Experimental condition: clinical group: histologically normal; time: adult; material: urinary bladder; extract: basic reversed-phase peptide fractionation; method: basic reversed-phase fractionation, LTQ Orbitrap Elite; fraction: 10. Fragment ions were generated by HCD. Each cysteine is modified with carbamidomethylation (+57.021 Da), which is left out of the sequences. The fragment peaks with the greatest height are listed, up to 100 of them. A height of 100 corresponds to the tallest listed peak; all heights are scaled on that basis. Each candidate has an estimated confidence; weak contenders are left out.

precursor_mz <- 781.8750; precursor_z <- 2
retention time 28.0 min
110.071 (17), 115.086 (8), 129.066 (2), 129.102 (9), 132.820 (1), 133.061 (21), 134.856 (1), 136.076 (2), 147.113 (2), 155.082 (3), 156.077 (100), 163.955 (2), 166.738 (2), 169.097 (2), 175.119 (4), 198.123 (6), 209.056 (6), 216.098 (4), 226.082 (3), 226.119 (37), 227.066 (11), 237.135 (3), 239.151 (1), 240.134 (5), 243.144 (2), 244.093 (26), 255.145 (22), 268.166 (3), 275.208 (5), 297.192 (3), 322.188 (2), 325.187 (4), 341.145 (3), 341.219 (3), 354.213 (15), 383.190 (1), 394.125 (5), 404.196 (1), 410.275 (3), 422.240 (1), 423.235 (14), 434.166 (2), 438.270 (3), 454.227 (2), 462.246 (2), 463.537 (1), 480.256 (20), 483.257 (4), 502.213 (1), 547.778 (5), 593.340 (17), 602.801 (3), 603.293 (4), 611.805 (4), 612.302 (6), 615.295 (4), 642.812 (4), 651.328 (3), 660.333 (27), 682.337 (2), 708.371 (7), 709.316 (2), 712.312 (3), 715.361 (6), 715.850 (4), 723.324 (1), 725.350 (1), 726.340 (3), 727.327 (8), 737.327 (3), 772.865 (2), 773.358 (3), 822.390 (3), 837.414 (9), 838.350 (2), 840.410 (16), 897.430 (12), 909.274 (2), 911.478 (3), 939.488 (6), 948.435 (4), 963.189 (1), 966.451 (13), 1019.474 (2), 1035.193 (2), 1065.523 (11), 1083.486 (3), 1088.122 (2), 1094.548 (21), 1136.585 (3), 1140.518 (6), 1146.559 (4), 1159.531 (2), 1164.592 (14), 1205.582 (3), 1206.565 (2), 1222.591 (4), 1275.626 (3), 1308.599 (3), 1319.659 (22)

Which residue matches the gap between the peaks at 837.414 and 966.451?
The residue mass of glutamate (E) is 129.043, which matches the gap of 129.037.

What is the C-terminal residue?
Histidine, symbol H.

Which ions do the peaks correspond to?
156.077 -> y_1, 255.145 -> y_2, 423.235 -> y_4, 480.256 -> y_5, 593.340 -> y_6, 708.371 -> y_7, 837.414 -> y_8, 966.451 -> y_9, 1094.548 -> y_10, 547.778 -> y_10^2, 611.805 -> y_11^2, 1319.659 -> y_12, 660.333 -> y_12^2, 244.093 -> b_2, 341.145 -> b_3, 726.340 -> b_6, 1083.486 -> b_9, 1140.518 -> b_10, 1308.599 -> b_12, 237.135 -> y_2-18, 948.435 -> y_9-18, 1205.582 -> y_11-17, 602.801 -> y_11-18^2, 603.293 -> y_11-17^2, 651.328 -> y_12-18^2, 715.361 -> y_13-18^2, 715.850 -> y_13-17^2, 226.082 -> b_2-18, 227.066 -> b_2-17, 709.316 -> b_6-17, 838.350 -> b_7-17, 216.098 -> a_2, 772.865 -> precursor-18^2, 773.358 -> precursor-17^2, 155.082 -> int GP, 169.097 -> int PA, 198.123 -> int QP-28, 226.119 -> int QP, 268.166 -> int LGP, 325.187 -> int GPAV, 354.213 -> int PQK, 383.190 -> int DLGP, 483.257 -> int PQKE, 502.213 -> int KEED, 612.302 -> int PQKEE, 727.327 -> int PQKEED, 110.071 -> imm(H)

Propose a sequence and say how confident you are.
DQPQKEEDLGPAVH
Estimated probability: 0.99